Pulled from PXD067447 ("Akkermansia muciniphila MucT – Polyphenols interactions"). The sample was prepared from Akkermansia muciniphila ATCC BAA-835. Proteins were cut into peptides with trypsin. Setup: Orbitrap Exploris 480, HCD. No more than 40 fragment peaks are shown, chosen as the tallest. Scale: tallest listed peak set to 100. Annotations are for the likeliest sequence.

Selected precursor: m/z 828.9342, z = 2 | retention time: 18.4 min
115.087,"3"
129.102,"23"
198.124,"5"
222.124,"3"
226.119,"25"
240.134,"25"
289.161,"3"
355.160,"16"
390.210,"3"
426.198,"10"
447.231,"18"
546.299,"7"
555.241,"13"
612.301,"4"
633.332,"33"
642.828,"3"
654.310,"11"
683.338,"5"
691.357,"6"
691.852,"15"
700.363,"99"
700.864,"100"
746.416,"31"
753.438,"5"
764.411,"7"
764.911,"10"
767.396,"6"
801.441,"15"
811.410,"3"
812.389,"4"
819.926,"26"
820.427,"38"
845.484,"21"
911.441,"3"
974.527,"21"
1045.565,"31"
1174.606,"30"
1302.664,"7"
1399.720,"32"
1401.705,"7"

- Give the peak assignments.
  y3 +GGR = 289.161 | y4 +T = 390.210 | y5 +G = 447.231 | y6 +V = 546.299 | y7 +S = 633.332 | y8 +I = 746.416 | y9 +V = 845.484 | y10 +E = 974.527 | y11 +A = 1045.565 | y12 +E = 1174.606 | y13 +Q = 1302.664 | y14 +P = 1399.720 | y14++ = 700.363 | y15++ +K = 764.411 | b5 = 612.301 | b6 +A = 683.338 | b8 +EV = 911.441 | y13-H2O++ = 642.828 | y14-H2O++ = 691.357 | y14-NH3++ = 691.852 | b2-H2O = 240.134 | precursor-H2O++ = 819.926 | int PQ-CO = 198.124 | int PQ = 226.119 | int PQE = 355.160 | int PQEA = 426.198 | int PQEAE = 555.241 | int PQEAEV = 654.310 | y14++ isotope = 700.864 | y15++ isotope = 764.911 | precursor-H2O++ isotope = 820.427

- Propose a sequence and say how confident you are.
  EKPQEAEVISVGTGGR, 0.99

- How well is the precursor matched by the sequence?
  The calculated value is m/z 828.9312, and the resulting error is +3.6 ppm.